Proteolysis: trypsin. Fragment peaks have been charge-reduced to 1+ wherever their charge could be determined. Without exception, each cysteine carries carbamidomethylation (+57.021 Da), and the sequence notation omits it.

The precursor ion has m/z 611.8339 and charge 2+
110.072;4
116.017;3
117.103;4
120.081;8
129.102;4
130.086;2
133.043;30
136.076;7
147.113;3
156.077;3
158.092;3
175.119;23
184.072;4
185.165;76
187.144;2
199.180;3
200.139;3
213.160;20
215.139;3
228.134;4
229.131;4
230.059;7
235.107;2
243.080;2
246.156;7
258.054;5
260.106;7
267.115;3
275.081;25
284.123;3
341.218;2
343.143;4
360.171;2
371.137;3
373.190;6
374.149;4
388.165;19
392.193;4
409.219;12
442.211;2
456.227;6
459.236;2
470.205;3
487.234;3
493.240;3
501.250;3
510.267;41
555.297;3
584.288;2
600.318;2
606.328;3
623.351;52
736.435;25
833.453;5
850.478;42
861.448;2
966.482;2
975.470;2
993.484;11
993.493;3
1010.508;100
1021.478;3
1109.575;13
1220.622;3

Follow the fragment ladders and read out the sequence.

Precursor neutral mass is 1221.653 Da (m/z 611.8339, charge state 2+).

The y series is read from the C-terminus and starts from water plus a proton (19.018):
y1 175.119: +156.101 = R
y2 246.156: +71.037 = A
y3 409.219: +163.063 = Y
y4 510.267: +101.048 = T
y5 623.351: +113.084 = L/I
y6 736.435: +113.084 = L/I
y7 850.478: +114.043 = N
y8 1010.508: +160.030 = C(+57.02)
y9 1109.575: +99.067 = V
Delta (MH+ - last y): 113.09 = L/I

The b series is read from the N-terminus and starts from a proton (1.007):
b2 213.160: +212.153 = a gap that may be L/I + V (this step gives no order)
b3 373.190: +160.030 = C(+57.02)
b4 487.234: +114.044 = N
b5 600.318: +113.084 = L/I

We match the spectrum to IVCNLLTYAR, calculated mass 1221.654 Da. Telling L from I takes more than these masses.

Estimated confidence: 99%
Ion assignments: 133.043 is imm. C(cam) | 136.076 is imm. Y | 158.092 is y1-NH3 | 175.119 is y1 | 185.165 is a2 | 187.144 is internal LT-CO | 200.139 is internal NL-CO | 213.160 is b2 | 215.139 is internal LT | 228.134 is internal NL | 229.131 is y2-NH3 | 235.107 is internal YA | 246.156 is y2 | 260.106 is internal VC | 275.081 is internal CN | 341.218 is internal NLL | 373.190 is b3 | 374.149 is internal VCN | 388.165 is internal CNL | 392.193 is y3-NH3 | 409.219 is y3 | 459.236 is a4 | 470.205 is b4-NH3 | 487.234 is b4 | 493.240 is y4-NH3 | 501.250 is internal CNLL | 510.267 is y4 | 555.297 is y9++ | 600.318 is b5 | 606.328 is y5-NH3 | 623.351 is y5 | 736.435 is y6 | 833.453 is y7-NH3 | 850.478 is y7 | 993.484 is y8-NH3 | 1010.508 is y8 | 1109.575 is y9